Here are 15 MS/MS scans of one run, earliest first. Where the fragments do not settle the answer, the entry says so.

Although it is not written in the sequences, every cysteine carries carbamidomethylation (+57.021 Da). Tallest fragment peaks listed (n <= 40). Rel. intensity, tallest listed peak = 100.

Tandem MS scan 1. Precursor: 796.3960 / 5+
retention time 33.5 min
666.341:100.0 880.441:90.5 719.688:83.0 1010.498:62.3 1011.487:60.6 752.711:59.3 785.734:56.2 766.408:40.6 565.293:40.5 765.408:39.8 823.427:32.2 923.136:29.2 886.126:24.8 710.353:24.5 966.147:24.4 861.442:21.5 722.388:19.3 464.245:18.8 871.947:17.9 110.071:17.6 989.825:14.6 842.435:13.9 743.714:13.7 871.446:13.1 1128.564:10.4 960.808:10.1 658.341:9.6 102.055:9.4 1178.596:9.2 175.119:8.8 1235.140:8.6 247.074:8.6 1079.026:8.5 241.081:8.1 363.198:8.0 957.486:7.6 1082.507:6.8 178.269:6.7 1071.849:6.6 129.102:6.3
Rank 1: TFRTERPVNSAALSPNYDHVVLGGGQEAMDVTTTSTR (very high)
Residues whose order the peaks leave open: T1-L13, S14-N16, Y17-D18, G25-Q26, S35-T36
Fragment matches:
ion	m/z
E immonium	102.055
H immonium	110.071
y1	175.119
int. MD	247.074
y3	363.198
y4	464.245
y5	565.293
y6	666.341
b19+++	719.688
b13++	722.388
b20+++	752.711
y7	765.408
b21+++	785.734
b22+++	823.427
b23+++	842.435
b24+++	861.442
b16++	871.446
b16++ isotope	871.947
y8	880.441
b26+++	923.136
b27+++	966.147
b28+++	989.825
b18++	1010.498
y9	1011.487
b30+++	1071.849
b19++	1079.026
y10	1082.507
b20++	1128.564

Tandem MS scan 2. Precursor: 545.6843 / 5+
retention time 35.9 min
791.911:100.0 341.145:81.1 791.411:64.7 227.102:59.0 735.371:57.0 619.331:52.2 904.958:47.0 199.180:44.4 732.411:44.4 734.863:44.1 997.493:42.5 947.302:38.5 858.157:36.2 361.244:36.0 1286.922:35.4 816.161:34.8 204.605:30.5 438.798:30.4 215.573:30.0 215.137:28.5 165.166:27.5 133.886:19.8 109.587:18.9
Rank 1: LLAAHCIVGHQHMIPENALEEITK (low)
Fragment matches:
ion	m/z
a2	199.180
int. PEN	341.145
y3	361.244
y5	619.331
y6	732.411
b13++	734.863
b13++ isotope	735.371
b14++	791.411
b14++ isotope	791.911

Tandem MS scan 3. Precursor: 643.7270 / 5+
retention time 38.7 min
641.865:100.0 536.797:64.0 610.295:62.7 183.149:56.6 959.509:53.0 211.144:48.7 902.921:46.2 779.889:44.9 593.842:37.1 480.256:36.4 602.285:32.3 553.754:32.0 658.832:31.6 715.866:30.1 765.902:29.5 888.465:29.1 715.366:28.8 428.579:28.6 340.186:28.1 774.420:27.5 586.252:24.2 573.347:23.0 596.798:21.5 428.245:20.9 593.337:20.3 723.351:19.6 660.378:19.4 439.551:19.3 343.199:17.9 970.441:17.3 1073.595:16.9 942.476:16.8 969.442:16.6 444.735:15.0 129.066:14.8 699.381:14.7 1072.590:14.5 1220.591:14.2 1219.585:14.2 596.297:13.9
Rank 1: GAPGYSLDQAHHLPIEMDPLIANNSGVNKR (high)
Residues whose order the peaks leave open: G1-A2, P3-M17, G26-R30
Fragment matches:
ion	m/z
b2	129.066
int. PIE	340.186
y12+++	428.245
y12+++ isotope	428.579
y8++	444.735
y9++	480.256
y10++	536.797
y5	573.347
int. PIEMD	586.252
y11++	593.337
y12++	641.865
y6	660.378
y13++	699.381
y7	774.420
y8	888.465
y9-NH3	942.476
y9	959.509
y10	1072.590
y10 isotope	1073.595

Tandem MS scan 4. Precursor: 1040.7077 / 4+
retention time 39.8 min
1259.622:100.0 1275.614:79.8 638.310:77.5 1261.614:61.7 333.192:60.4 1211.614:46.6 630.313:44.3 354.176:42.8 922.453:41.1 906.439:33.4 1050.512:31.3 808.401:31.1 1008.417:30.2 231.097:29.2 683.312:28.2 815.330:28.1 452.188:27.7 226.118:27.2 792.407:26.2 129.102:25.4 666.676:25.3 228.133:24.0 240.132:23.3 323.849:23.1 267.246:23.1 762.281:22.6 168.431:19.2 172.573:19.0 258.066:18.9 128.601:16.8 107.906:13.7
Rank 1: YGTELNQGDMKPPSYDSDEGNETEVQPQQNSQLM[+15.9949]WK (very low); else YGTELNQGDM[+15.9949]KPPSYDSDEGNETEVQPQQNSQLMWK (very low)
Positional isomers that this scan does not fully resolve.
Fragment matches (top candidate):
ion	m/z
y1-H2O	129.102
y2	333.192
int. QPQ	354.176
y10++	638.310
int. PQQNSQ	683.312
y6	808.401
y7	922.453
y8	1050.512
y10-CH4SO	1211.614
y10	1275.614

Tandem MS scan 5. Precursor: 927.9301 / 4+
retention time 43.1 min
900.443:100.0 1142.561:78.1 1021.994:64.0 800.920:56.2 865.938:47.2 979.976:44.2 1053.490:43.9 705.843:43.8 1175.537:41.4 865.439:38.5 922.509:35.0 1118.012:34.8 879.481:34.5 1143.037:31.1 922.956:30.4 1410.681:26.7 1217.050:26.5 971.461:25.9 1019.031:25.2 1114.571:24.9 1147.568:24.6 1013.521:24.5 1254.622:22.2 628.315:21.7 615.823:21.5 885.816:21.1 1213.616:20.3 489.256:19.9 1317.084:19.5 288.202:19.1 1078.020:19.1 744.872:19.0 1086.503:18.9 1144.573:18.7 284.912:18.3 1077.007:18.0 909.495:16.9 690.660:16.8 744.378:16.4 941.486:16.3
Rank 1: ELRETVGDLEAM[+15.9949]NEM[+15.9949]NDELQENARETELELR (high)
Residues whose order the peaks leave open: E1-D8, M12-N13, Q20-E21, N22-E29, L30-R31
Fragment matches:
ion	m/z
y2	288.202
y10++	615.823
y12++	744.378
y13++	800.920
y14++	865.439
y14++ isotope	865.938
b8	900.443
y15++	922.956
y16-NH3++	971.461
y16++	979.976
b9	1013.521
y17++	1053.490
a10	1114.571
y18++	1118.012
b10	1142.561
b11	1213.616
b13-CH4SO	1410.681

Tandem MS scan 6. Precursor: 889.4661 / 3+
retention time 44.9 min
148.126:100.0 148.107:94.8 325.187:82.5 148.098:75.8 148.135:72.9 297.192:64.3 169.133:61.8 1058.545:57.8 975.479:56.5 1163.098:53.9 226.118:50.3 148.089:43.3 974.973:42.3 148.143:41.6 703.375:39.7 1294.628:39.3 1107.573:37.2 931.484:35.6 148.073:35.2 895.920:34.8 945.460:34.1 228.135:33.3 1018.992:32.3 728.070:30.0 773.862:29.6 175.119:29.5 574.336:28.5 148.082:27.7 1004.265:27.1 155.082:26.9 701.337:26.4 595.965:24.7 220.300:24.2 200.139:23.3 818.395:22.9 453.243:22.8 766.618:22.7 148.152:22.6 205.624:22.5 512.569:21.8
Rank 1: AGPVQVLIVKDDHSFELDETALNR (high)
Residues whose order the peaks leave open: A1-P3, V6-D11, D12-H13, S14-E16, T20-N23
Fragment matches:
ion	m/z
y1	175.119
b3	226.118
a4	297.192
b4	325.187
b5	453.243
y5	574.336
y6	703.375
y13++	773.862
y7	818.395
y8	931.484
y19++	1107.573
y20-NH3++	1163.098
y11	1294.628

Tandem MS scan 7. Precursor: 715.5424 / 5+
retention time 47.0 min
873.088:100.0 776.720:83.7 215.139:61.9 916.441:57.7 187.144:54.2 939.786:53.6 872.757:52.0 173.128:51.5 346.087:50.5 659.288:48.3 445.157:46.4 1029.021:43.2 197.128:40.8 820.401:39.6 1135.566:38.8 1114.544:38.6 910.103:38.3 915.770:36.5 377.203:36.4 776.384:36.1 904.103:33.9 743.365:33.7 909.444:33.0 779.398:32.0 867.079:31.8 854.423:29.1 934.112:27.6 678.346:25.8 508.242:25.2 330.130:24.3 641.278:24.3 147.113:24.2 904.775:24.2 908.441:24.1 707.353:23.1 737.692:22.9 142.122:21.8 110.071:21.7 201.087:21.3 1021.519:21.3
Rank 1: LTVDDDVAEGTMVGDHTRLEFHNIETGIMTEK (high)
Residues whose order the peaks leave open: L1-T2, V3-D6, V7-A8, G10-M12, G14-H22, G27-I28, T30-E31
Fragment matches:
ion	m/z
H immonium	110.071
y1	147.113
a2	187.144
b2-H2O	197.128
int. AE	201.087
b2	215.139
int. VDD	330.130
int. DDD	346.087
y3	377.203
int. VDDD	445.157
y4	508.242
b6-H2O	641.278
b6	659.288
y6	678.346
y19+++	743.365
y20+++	776.384
y20+++ isotope	776.720
y7	779.398
y23+++	872.757
y23+++ isotope	873.088
y8	908.441
y24+++	915.770
y9	1021.519
y19++	1114.544
y10	1135.566

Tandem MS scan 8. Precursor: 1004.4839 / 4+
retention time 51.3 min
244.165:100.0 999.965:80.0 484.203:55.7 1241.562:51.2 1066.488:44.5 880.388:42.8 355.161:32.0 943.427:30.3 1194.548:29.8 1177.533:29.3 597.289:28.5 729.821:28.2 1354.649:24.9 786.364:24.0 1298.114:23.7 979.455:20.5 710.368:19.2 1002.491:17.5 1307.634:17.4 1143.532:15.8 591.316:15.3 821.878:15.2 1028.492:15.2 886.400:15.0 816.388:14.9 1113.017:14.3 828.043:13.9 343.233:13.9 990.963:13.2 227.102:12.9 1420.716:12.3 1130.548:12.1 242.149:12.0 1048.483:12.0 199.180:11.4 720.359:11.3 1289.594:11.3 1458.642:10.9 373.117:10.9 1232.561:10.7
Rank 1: EKEERGEAVDEGEIAENLPEQEILIQSVCETM[+15.9949]VPK (very high)
Residues whose order the peaks leave open: E1-V9, E11-E13, Q21-E22, T31-M32, P34-K35
Fragment matches:
ion	m/z
int. PE	227.102
int. IQ	242.149
y2	244.165
y3	343.233
int. PEQ	355.161
int. PEQE	484.203
y5	591.316
int. PEQEI	597.289
int. PEQEIL	710.368
y6	720.359
b13++	729.821
b14++	786.364
y7-CH4SO	816.388
b15++	821.878
b22+++	828.043
y7	880.388
b16++	886.400
b17++	943.427
y8	979.455
b18-H2O++	990.963
b18++	999.965
y9-CH4SO	1002.491
b9	1028.492
b19++	1048.483
y9	1066.488
b20++	1113.017
y10-CH4SO	1130.548
b10	1143.532
y10-NH3	1177.533
y10	1194.548
b22-H2O++	1232.561
b22++	1241.562
b23-NH3++	1289.594
b23++	1298.114
y11	1307.634
b24++	1354.649
y12	1420.716
b13	1458.642

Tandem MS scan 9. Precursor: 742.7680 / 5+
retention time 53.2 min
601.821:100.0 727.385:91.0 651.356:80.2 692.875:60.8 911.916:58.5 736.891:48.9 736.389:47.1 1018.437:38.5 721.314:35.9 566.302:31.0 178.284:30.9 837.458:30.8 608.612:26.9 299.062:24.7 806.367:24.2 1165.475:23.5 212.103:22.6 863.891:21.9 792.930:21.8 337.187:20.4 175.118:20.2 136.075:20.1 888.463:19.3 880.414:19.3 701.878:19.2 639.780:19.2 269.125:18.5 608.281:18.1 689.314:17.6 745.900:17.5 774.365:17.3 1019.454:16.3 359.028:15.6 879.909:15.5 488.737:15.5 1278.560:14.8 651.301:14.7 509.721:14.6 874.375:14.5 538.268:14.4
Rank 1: LIHSMVAHLEAVTSLAVDPNGLYLM[+15.9949]SGSHDCSIR (high)
Residues whose order the peaks leave open: L1-E10, S14-A16, V17-D18, P19-N20, G21-L22, S26-G27, S28-I33
Fragment matches:
ion	m/z
Y immonium	136.075
y1	175.118
int. PN	212.103
int. PNG	269.125
y9++	509.721
b10++	566.302
b11++	601.821
y16+++	608.281
y16+++ isotope	608.612
y11++	639.780
b12++	651.356
y12-CH4SO++	689.314
b13-H2O++	692.875
b13++	701.878
y12++	721.314
b14-H2O++	736.389
b14-H2O++ isotope	736.891
y14-CH4SO++	774.365
b15-H2O++	792.930
y14++	806.367
b16++	837.458
y7	874.375
y16++	911.916
y9	1018.437
y10	1165.475
y11	1278.560

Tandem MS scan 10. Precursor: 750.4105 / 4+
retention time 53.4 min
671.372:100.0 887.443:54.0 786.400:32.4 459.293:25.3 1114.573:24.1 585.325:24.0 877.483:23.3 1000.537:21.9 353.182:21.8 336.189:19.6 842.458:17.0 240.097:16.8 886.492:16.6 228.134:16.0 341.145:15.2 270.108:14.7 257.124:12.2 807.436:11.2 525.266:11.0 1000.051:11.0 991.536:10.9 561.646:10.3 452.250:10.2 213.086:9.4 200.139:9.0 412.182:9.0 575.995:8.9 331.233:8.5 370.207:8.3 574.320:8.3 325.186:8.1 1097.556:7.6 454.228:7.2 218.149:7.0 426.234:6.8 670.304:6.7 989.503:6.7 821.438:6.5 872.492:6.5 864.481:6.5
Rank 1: QQLVASHLEKLLGPDAAINLTDPDGALAK (high)
Residues whose order the peaks leave open: V4-L8, E9-A17, G25-A26, A28-K29
Fragment matches:
ion	m/z
y2-H2O	200.139
int. PD	213.086
y2	218.149
int. IN	228.134
b2-NH3	240.097
b2	257.124
int. GPD	270.108
y3	331.233
y7++	336.189
int. GPDA	341.145
b3-NH3	353.182
b3	370.207
b4-NH3	452.250
int. PDGAL	454.228
y5	459.293
int. PDGALA	525.266
y6	574.320
y7	671.372
y8	786.400
b16-NH3++	842.458
b8	877.483
b17++	886.492
y9	887.443
b9-NH3	989.503
b19-NH3++	991.536
b19++	1000.051
y10	1000.537
y11-NH3	1097.556
y11	1114.573

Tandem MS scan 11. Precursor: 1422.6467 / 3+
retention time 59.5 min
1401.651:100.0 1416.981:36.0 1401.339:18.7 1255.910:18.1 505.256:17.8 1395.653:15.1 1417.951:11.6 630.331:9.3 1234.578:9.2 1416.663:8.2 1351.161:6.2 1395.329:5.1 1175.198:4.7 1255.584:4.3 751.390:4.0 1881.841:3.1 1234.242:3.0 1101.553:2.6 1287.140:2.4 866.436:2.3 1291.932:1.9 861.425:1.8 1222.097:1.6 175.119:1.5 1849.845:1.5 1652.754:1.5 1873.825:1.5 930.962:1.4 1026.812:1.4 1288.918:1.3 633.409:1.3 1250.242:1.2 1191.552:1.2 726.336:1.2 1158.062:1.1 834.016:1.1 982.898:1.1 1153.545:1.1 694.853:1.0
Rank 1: ETVGDLEAM[+15.9949]NEMNDELQENARETELELREQLDMAGAR (moderate); else ETVGDLEAMNEM[+15.9949]NDELQENARETELELREQLDMAGAR (very low)
Positional isomers that this scan does not fully resolve.
Fragment matches (top candidate):
ion	m/z
y1	175.119
y5	505.256
y11++	630.331
y12++	694.853
b7-H2O	726.336
y13++	751.390
y8	861.425
y15++	866.436
y16++	930.962
y19++	1101.553
y23++	1351.161
precursor-H2O+++	1416.663
precursor-NH3+++	1416.981
y28++	1652.754

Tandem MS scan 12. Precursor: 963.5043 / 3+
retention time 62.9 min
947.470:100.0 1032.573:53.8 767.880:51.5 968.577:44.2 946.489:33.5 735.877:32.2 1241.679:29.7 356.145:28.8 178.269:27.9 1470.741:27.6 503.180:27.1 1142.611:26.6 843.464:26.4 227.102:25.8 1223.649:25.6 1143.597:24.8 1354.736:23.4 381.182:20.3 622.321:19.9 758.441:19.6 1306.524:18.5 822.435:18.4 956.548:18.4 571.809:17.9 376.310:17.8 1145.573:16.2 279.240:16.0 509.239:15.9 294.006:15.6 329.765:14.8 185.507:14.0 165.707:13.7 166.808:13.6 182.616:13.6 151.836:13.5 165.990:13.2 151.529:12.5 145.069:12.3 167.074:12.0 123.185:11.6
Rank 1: AKTDSINILADVLPEEM[+15.9949]PITVLQSM[+15.9949]K (high)
Residues whose order the peaks leave open: A1-I8, A10-D11, P14-M17, P18-I19, T20-V21, S24-K26
Fragment matches:
ion	m/z
int. PEE	356.145
y3	381.182
int. PEEM[+15.9949]	503.180
y4	509.239
b11++	571.809
y5	622.321
y13-CH4SO++	735.877
y7-CH4SO	758.441
y13++	767.880
y7	822.435
b8	843.464
b9	956.548
y9-CH4SO	968.577
y9	1032.573
b11	1142.611
b12-H2O	1223.649
b12	1241.679
b13	1354.736

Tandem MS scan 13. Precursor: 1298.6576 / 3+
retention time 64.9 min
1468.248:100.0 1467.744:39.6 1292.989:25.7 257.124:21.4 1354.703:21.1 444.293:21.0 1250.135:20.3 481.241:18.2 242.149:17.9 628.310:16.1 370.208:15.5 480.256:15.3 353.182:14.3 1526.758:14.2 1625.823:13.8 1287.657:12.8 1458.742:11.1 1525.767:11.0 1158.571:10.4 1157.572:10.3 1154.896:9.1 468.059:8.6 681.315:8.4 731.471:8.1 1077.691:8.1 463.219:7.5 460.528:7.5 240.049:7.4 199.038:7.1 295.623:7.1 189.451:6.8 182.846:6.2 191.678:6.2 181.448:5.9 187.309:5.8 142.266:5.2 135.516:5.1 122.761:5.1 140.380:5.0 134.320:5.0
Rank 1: QQLQFSLDPEPIAINCTAFNHNGNLLVTGAADGVIR (low)
Fragment matches:
ion	m/z
int. QL	242.149
b2	257.124
b3-NH3	353.182
b3	370.208
y4	444.293
int. FSLD	463.219
b4-H2O	480.256
b4-NH3	481.241
b5-NH3	628.310
y22++	1157.572
precursor-NH3+++	1292.989
y26++	1354.703
y28-H2O++	1458.742
b13	1467.744

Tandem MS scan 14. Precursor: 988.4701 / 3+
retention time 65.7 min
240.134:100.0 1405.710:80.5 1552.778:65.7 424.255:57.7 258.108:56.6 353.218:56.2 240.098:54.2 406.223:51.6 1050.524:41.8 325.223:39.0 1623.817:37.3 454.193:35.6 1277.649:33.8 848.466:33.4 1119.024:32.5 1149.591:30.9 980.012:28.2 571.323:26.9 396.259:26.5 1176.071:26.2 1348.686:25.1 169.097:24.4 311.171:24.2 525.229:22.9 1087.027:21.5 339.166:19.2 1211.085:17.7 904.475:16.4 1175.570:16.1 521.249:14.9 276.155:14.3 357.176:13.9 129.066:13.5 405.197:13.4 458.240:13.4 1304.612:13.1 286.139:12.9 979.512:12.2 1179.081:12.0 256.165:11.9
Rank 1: EQVDAALGAEEMVEM[+15.9949]LTDRNLNLEEK (moderate); else EQVDAALGAEEM[+15.9949]VEMLTDRNLNLEEK (very low)
Positional isomers that this scan does not fully resolve.
Fragment matches (top candidate):
ion	m/z
b2-H2O	240.098
int. AAL	256.165
b2	258.108
y2	276.155
int. VDA	286.139
b3-H2O	339.166
b3	357.176
y3	405.197
b4-H2O	454.193
b5-H2O	525.229
y19-CH4SO++	1087.027
y19++	1119.024
y20++	1175.570
y20++ isotope	1176.071
y21-CH4SO++	1179.081
y21++	1211.085

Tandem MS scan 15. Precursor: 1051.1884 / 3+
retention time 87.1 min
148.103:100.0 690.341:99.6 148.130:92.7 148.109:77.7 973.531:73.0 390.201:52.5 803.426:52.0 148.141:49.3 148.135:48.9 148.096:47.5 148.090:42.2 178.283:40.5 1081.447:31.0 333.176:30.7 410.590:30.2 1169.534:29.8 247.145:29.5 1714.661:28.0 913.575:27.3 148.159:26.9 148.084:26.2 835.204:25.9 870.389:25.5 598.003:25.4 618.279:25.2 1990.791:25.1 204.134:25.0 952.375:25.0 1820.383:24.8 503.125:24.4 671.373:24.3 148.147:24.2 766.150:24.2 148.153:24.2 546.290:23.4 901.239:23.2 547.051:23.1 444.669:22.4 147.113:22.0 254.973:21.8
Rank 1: VFEM[+15.9949]IESQDPTMIGVAVDTVGILGSNVEGK (low); else VFEMIESQDPTM[+15.9949]IGVAVDTVGILGSNVEGK (very low)
Positional isomers that this scan does not fully resolve.
Fragment matches (top candidate):
ion	m/z
y1	147.113
y2	204.134
b2	247.145
y3	333.176
y5	546.290
y7	690.341
y8	803.426
y10	973.531

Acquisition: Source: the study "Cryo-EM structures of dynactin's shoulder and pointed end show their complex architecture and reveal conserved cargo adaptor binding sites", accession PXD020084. The sample analysed here came from Homo sapiens. Purified dynactin crosslinked with BS3, acetone precipitated, reduced, alkylated, Lys-C/trypsin digested; crosslinks enriched by SCX or peptide SEC fractionation; nanoLC on 50 cm EASY-Spray column, Orbitrap Fusion Lumos data-dependent acquisition. Protein cleavage by trypsin. Data acquired on Orbitrap Fusion Lumos.